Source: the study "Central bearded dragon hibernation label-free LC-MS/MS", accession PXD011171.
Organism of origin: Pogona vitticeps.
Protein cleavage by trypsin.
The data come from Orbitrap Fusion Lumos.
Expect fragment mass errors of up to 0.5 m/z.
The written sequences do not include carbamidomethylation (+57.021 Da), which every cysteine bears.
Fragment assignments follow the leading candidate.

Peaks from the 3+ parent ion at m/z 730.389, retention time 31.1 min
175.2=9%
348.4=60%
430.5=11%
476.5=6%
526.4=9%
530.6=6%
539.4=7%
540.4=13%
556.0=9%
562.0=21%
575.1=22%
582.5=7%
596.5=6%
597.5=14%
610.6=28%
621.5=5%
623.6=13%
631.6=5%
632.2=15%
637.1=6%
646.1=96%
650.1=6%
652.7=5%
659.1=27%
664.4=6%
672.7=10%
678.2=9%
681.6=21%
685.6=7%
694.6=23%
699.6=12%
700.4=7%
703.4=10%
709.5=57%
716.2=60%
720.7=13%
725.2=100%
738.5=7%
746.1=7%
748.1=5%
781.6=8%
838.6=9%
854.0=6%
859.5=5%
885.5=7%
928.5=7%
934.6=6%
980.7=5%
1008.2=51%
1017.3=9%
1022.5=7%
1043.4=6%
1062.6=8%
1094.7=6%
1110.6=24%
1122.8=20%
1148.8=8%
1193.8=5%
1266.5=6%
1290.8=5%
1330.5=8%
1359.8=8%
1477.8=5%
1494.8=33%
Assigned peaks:
m/z 175.2: y1
m/z 348.4: b6++
m/z 476.5: b8++
m/z 540.4: b9++
m/z 556.0: y10++
m/z 681.6: b12++
m/z 699.6: y6
m/z 700.4: y6 isotope
m/z 746.1: b13++
m/z 748.1: y13++
m/z 838.6: b15++
m/z 854.0: y15++
m/z 885.5: y8
m/z 1008.2: b18++
m/z 1062.6: b9-NH3
m/z 1110.6: y10
m/z 1477.8: y13-NH3
m/z 1494.8: y13
Proposed sequence: IGRRPDQQQPQGEGKPIER
Est. probability: 99%
Elemental formula: C91H153N33O30 | Calculated mass: 2188.1461 Da | Matched intensity: 29% | Organism: Pogona vitticeps | Precursor neutral mass: 2188.145 Da | Residues the ladder does not order: I1-R4, P5-D6, P10-Q11, G14-K15, P16-E18